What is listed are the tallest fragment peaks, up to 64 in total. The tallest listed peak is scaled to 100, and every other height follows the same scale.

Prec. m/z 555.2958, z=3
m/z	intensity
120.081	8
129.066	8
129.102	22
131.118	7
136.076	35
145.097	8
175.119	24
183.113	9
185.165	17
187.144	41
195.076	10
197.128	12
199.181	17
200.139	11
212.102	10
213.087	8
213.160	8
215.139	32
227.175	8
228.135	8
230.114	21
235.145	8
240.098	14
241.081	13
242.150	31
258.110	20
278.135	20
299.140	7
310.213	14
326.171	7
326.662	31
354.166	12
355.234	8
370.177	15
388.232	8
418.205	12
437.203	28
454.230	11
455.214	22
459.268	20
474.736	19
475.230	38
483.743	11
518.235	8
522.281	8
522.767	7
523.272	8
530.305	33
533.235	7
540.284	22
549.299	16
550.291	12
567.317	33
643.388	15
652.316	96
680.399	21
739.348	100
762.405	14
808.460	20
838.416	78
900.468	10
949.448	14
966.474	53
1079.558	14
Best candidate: QELTLIQVSPHNER
Conf.: near certain
Lower-ranked matches: none
Modified residues: none; Formula: C71H118N22O24; Theoretical neutral mass: 1662.8689 Da; Share of listed intensity explained: 72%; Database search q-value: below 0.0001; Stretches of unproven order: Q1-E2, L3-L5, N12-E13
Marked peaks: 175.119 = y1, 187.144 = internal LT-CO, 197.128 = internal LT-H2O, 199.181 = internal LI-CO, 200.139 = internal QV-CO, 215.139 = internal LT, 227.175 = internal LI, 228.135 = internal QV, 230.114 = a2, 240.098 = b2-H2O, 241.081 = b2-NH3, 242.150 = internal IQ, 258.110 = b2, 278.135 = y4++, 326.662 = y5++, 354.166 = b3-NH3, 355.234 = internal LIQ, 370.177 = y6++, 418.205 = y3, 454.230 = b4-H2O, 455.214 = b4-NH3, 474.736 = y8-H2O++, 475.230 = y8-NH3++, 483.743 = y8++, 540.284 = y9++, 549.299 = parent-H2O+++, 567.317 = b5-H2O, 652.316 = y5, 680.399 = b6-H2O, 739.348 = y6, 808.460 = b7-H2O, 838.416 = y7, 949.448 = y8-NH3, 966.474 = y8, 1079.558 = y9
Probably co-isolated: VLEKEYPC(+57.02)LAAVNR (3+), giving 213.160 = b2, 388.232 = y3, 459.268 = y4, 530.305 = y5, 643.388 = y6, 762.405 = b6, 900.468 = y8

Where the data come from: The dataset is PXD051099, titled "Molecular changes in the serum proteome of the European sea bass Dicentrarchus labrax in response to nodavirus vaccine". The sample was sourced from Dicentrarchus labrax. Sample details: material: blood serum. The protease here was trypsin. Mass spectrometer: Orbitrap Exploris 480.